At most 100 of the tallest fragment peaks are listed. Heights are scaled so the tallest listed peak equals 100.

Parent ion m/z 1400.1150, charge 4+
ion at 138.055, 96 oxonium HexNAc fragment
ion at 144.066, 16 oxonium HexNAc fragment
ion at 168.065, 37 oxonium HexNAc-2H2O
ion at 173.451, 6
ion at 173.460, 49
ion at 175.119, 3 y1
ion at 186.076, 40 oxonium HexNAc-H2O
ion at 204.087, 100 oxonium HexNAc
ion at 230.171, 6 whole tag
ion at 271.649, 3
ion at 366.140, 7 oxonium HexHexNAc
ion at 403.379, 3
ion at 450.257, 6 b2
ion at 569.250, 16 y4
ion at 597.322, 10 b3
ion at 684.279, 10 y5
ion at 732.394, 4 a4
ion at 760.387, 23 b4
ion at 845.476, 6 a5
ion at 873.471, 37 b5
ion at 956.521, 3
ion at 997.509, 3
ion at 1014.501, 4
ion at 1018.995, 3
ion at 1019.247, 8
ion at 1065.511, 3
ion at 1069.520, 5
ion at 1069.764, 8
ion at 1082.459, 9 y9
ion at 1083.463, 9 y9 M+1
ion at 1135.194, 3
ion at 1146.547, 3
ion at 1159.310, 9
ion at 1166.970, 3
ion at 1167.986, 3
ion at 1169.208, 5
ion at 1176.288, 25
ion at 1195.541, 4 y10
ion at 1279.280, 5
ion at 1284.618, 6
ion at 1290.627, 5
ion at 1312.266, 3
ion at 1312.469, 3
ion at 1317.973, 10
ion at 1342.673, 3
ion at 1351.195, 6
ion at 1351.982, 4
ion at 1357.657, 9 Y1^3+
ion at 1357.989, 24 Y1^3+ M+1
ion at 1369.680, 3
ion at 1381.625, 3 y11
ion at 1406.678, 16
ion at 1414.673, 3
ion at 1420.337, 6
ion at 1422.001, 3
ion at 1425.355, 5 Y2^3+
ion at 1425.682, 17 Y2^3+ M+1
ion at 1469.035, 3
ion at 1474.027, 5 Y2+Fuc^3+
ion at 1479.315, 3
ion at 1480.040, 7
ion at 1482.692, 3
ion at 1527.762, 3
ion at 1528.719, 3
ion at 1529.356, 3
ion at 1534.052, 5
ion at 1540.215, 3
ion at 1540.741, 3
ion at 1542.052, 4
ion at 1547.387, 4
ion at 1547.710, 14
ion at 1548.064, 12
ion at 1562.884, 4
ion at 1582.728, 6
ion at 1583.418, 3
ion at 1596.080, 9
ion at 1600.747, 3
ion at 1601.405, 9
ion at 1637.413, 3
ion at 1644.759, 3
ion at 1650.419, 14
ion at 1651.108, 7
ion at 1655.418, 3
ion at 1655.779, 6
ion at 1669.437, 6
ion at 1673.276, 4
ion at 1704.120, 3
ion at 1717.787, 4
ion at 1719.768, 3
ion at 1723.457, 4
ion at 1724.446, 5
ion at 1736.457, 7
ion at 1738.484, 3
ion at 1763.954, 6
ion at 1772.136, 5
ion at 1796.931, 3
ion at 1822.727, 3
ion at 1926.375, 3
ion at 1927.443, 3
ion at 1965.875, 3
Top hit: [TMT6plex]-GYFYIPPLATHTIC[Carbamidomethyl]DRNHTWLPVSDDAC[Carbamidomethyl]YR carrying about 1728 Da of N-glycan of unsettled composition, taking the precursor as the M+2 isotope peak
Estimated confidence: probable

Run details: Species: Homo sapiens. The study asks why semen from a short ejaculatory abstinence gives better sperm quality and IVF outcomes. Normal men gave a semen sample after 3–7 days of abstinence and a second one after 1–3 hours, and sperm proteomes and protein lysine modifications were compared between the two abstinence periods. The digesting enzyme was trypsin. Mass spectrometer: Orbitrap Fusion. Fragmentation method: HCD.